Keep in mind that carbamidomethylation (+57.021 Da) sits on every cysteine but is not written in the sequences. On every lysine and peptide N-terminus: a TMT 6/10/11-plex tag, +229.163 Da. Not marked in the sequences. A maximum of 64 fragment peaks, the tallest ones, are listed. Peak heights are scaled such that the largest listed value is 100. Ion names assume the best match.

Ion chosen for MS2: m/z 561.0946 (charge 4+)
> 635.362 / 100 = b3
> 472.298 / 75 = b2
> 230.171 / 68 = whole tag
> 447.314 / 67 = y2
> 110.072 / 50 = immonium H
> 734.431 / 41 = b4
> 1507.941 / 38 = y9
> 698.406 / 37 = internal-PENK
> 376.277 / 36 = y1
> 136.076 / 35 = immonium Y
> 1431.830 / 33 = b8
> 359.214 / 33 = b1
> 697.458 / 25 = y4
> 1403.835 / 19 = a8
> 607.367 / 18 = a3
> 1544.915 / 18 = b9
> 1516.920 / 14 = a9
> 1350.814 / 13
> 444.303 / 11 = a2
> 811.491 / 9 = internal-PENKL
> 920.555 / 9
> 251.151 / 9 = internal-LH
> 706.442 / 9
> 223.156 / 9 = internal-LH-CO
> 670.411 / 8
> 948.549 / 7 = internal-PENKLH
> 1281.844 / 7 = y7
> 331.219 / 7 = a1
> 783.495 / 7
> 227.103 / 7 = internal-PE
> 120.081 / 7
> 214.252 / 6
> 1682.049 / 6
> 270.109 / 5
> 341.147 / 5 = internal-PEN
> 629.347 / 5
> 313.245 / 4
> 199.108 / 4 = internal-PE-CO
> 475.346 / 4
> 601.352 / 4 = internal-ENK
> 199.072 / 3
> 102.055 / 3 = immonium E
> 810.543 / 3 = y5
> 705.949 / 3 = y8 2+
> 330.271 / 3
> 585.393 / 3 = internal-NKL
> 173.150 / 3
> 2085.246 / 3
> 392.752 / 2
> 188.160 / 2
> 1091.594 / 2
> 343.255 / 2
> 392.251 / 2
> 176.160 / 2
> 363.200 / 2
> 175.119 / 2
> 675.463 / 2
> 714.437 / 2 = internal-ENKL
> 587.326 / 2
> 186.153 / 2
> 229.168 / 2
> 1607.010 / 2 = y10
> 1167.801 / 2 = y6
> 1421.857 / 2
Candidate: ELYVPENKLHLAK, 99%
Mods: only the fixed ones; Molecular formula: C96[13C]12H176N21[15N]3O26; Theoretical neutral mass: 2240.3501 Da; Precursor error: -0.4 ppm; Share of listed intensity explained: 87%; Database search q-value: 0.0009; Source protein: Bifunctional 3'-phosphoadenosine 5'-phosphosulfate synthase 1 (PAPSS1, O43252); Residues: 236-248; Precursor neutral mass: 2240.349 Da; Stretches of unproven order: H10-L11

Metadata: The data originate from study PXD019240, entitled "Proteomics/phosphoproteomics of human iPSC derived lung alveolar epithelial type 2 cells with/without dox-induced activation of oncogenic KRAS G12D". Organism of origin: Homo sapiens. Experimental condition: strain: iPSC line with NKX2-1 GFP and SFTPC tdTomato reporters; material: iPSC-derived alveolar epithelial type 2 cells; genotype: doxycycline-inducible KRAS G12D in AAVS1; extract: whole proteome; tmt mix: doxycycline vs vehicle. The proteins underwent trypsin digestion. The instrument in this experiment was Q Exactive HF-X. Processing: isotope clusters collapsed and converted to charge 1; other peaks left as measured.